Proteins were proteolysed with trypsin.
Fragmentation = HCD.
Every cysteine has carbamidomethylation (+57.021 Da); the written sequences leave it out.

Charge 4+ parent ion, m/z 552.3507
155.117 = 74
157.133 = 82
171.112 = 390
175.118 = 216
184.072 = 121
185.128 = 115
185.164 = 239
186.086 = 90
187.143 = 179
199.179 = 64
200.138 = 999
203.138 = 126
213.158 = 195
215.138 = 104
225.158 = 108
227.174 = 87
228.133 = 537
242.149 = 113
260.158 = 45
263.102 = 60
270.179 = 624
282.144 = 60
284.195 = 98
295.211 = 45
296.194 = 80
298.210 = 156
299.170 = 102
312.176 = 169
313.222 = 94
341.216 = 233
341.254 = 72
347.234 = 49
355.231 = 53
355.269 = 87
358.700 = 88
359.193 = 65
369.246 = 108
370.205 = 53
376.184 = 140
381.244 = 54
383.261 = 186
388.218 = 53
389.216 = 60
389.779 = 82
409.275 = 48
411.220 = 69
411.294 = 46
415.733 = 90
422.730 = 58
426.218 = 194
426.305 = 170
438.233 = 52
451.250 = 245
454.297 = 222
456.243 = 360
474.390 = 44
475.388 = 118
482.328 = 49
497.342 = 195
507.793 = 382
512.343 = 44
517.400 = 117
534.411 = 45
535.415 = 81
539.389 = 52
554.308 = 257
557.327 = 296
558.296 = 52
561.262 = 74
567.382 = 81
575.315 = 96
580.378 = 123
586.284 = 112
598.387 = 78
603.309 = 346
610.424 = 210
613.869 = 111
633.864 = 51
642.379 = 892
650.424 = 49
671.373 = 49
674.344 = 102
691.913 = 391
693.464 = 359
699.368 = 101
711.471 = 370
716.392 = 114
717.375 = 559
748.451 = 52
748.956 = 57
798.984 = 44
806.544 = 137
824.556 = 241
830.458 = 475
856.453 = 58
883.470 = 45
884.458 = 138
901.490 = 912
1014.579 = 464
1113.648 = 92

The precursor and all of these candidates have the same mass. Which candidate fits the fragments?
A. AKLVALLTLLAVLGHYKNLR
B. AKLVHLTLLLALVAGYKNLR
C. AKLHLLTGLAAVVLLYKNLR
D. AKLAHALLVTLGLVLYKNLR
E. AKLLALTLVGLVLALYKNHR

E.

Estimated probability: 0.99
Fragment assignments: 157.13 int LA-CO | 171.11 int GL | 175.12 y1 | 185.13 int LA | 185.16 int LV-CO | 187.14 int LT-CO | 199.18 int LL-CO | 200.14 b2 | 213.16 int LV | 215.14 int LT | 227.17 int LL | 270.18 int LVG | 284.20 int VLA | 295.21 b3-H2O | 296.19 b3-NH3 | 298.21 int LLA | 312.18 y2 | 313.22 b3 | 347.23 b7-H2O^2 | 355.27 int KLL | 359.19 y5^2 | 369.25 int VGLV | 383.26 int LVGL | 409.28 b4-NH3 | 411.29 int LLAL | 415.73 y6^2 | 426.22 y3 | 426.31 b4 | 451.25 y7^2 | 497.34 b5 | 507.79 y8^2 | 554.31 y4 | 557.33 y9^2 | 610.42 b6 | 613.87 y10^2 | 633.86 y11-NH3^2 | 642.38 y11^2 | 691.91 y12^2 | 693.46 b7-H2O | 711.47 b7 | 717.38 y5 | 748.45 y13^2 | 748.96 y13^2+i | 798.98 y14^2 | 806.54 b8-H2O | 824.56 b8 | 830.46 y6 | 901.49 y7 | 1014.58 y8 | 1113.65 y9